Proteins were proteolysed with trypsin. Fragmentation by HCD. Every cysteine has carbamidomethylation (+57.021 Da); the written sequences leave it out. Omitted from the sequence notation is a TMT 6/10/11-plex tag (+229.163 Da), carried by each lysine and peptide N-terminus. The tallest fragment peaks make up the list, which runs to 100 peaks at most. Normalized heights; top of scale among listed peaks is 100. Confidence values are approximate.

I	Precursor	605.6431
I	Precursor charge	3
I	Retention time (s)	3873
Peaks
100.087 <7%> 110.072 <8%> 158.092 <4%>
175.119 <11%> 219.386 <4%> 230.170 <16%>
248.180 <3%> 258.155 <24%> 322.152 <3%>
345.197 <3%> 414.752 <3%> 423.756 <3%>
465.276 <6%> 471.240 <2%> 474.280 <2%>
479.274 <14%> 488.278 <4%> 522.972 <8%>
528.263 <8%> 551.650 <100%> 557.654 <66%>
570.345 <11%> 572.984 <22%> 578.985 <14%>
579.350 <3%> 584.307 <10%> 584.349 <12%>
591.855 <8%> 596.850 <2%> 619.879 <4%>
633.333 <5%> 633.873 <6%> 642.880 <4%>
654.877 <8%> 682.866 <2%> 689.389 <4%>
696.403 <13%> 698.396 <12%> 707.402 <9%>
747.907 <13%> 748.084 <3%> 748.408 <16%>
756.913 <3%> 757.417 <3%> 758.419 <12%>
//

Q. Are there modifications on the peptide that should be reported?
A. Yes - phosphorylation on S3 and oxidation on M10.

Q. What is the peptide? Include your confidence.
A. DGS(ph)KEPIVEM(ox)R (99%)

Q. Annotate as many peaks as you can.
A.
y2-CH4SO: 258.155
p-H3PO4³⁺: 572.984
whole tag: 230.170
b5-H3PO4²⁺: 479.274
y6-CH4SO: 696.403
b9-H3PO4²⁺: 698.396
b7-H3PO4²⁺: 584.349
y1: 175.119
p-CH4SO³⁺: 584.307
b5²⁺: 528.263
b8-H3PO4²⁺: 633.873
b7²⁺: 633.333
y1-NH3: 158.092
b4-H3PO4²⁺: 414.752
b1: 345.197
y2: 322.152
b8²⁺: 682.866
b3-H3PO4: 471.240

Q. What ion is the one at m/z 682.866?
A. The m/z 682.866 peak is b8²⁺, meaning the first 8 residues (DGSKEPIV), charge 2+.

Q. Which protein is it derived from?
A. Neural cell adhesion molecule 2 (Ncam2, O35136), residues 763 to 773.

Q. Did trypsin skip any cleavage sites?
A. No cut occurred after K4, so the count is 1.

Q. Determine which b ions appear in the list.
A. b1, b5, b7 and b8.